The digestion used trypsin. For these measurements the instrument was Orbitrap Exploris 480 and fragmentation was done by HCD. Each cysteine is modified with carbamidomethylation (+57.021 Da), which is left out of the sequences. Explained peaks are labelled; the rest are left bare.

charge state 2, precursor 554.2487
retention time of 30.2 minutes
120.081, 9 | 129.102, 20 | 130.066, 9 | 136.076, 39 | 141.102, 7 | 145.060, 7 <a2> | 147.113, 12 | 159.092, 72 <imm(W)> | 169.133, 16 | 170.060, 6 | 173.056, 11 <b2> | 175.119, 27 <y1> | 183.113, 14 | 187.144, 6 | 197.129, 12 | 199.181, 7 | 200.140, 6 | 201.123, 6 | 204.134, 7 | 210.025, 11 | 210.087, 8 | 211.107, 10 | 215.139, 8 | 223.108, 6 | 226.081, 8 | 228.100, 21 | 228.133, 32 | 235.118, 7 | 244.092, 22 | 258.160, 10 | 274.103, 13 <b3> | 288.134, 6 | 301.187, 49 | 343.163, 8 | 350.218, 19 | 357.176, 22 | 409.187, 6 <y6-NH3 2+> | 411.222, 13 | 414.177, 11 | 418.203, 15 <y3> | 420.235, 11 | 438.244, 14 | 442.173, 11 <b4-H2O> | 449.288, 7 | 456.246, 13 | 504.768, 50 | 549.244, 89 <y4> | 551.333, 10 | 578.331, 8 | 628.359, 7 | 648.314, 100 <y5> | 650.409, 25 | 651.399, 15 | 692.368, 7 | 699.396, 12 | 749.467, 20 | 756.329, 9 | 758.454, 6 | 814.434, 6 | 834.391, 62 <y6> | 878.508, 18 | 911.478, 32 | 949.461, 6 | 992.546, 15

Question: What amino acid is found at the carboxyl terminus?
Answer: R, that is, arginine.

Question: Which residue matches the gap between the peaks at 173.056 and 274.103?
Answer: A gap of 101.047 fits threonine (T), residue mass 101.048.

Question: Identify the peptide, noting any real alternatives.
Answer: DGTWVMNER
Confidence: very high
Other contenders: n/a

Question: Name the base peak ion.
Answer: m/z 648.314 is due to y5, that is, the last 5 residues (VMNER), charge 1+.

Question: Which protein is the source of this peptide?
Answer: Lipoprotein NlpE (nlpE, P40710, Escherichia coli), residues 66 to 74.

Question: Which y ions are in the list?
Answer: y1, y3, y4, y5 and y6.

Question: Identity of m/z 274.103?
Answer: The signal at m/z 274.103 is annotated b3: the first 3 residues (DGT), charge 1+.